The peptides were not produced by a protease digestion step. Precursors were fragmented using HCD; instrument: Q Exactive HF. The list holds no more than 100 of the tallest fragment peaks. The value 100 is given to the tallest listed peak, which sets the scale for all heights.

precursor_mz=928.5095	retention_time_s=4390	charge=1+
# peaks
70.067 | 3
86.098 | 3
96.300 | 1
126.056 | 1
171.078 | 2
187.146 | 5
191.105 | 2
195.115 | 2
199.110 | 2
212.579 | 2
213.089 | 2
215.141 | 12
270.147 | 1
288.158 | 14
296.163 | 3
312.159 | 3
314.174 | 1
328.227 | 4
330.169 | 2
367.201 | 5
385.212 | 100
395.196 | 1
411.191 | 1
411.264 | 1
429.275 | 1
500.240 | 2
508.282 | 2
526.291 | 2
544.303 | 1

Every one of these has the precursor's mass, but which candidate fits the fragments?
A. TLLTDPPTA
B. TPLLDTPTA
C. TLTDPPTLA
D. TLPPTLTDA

(A)
The number of matched b and y ions is 8 for A, 3 for B, 1 for C and 1 for D.

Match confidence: almost certain
Peak annotations:
* 385.212 = y4
* 288.158 = y3
* 215.141 = b2
* 187.146 = a2
* 367.201 = y4-H2O
* 328.227 = b3
* 312.159 = int LTD-H2O
* 296.163 = int PPT
* 86.098 = L/I immonium
* 70.067 = P immonium
* 330.169 = int LTD
* 500.240 = y5
* 199.110 = int PT
* 191.105 = y2
* 195.115 = int PP
* 213.089 = int DP
* 526.291 = b5-H2O
* 411.191 = int TDPP
* 544.303 = b5
* 411.264 = b4-H2O
* 270.147 = y3-H2O
* 429.275 = b4